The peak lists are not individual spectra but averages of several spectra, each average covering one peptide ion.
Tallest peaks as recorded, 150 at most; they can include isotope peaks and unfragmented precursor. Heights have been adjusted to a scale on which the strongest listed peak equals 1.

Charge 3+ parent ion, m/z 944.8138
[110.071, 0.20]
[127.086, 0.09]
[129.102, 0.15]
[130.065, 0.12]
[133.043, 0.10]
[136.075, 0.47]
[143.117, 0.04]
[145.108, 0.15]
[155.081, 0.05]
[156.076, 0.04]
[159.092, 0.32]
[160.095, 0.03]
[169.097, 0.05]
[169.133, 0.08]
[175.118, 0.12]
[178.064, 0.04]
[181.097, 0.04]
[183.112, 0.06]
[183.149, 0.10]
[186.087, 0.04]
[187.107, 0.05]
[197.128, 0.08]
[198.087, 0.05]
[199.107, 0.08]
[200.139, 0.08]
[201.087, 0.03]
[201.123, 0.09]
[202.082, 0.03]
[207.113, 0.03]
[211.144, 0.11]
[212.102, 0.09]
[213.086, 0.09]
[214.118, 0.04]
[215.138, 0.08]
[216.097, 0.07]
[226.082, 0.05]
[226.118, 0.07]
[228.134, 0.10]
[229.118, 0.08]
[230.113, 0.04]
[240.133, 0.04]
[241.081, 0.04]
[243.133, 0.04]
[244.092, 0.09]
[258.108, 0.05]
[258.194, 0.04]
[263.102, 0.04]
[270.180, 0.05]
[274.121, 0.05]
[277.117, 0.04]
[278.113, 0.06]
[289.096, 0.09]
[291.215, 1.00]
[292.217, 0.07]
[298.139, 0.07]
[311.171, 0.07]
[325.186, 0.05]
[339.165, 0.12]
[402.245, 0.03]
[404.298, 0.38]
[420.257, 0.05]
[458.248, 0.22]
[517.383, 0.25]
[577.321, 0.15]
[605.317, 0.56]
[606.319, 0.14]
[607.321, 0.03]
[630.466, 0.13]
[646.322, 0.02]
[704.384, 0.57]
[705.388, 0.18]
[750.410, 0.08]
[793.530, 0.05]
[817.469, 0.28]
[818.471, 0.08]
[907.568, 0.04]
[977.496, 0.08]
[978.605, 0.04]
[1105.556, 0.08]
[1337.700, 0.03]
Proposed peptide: (+144.10)-AGANFVIC(+57.02)QWGFDDEANYLLLK(+144.10) (99%)
Modified residues: an iTRAQ 4-plex tag on the N-terminus, carbamidomethylation on C8 and an iTRAQ 4-plex tag on K22; Molecular formula: C125[13C]6H194N30[15N]2O36S; Intensity explained: 63%; Residues the ladder does not order: A1-N4, W10-F12, D13-E15
Identified fragments: y(1)+ = 291.215, b(6)+ = 704.384, b(5)+ = 605.317, Imm-Y = 136.075, y(2)+ = 404.298, Imm-W = 159.092, b(7)+ = 817.469, y(3)+ = 517.383, b(4)+ = 458.248, b(6)+ 13C = 705.388, intact tag = 145.108, a(5)+ = 577.321, b(5)+ 13C = 606.319, y(4)+ = 630.466, Imm-C(cam) = 133.043, int. C(+57.02)Q = 289.096, b(8)+ = 977.496, b(7)+ 13C = 818.471, b(9)+ = 1105.556, y(1)+ 13C = 292.217, int. NY = 278.113, y(5)+ = 793.530, int. IC(+57.02) = 274.121, int. AN = 186.087, y(6)+ = 907.568, y(7)+ = 978.605, int. FD = 263.102, int. EA = 201.087, b(5)+ 13C2 = 607.321, Imm-W 13C = 160.095, y(10)+ = 1337.700

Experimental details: This sample is of Plasmodium falciparum origin. For these spectra the fragmentation method was HCD.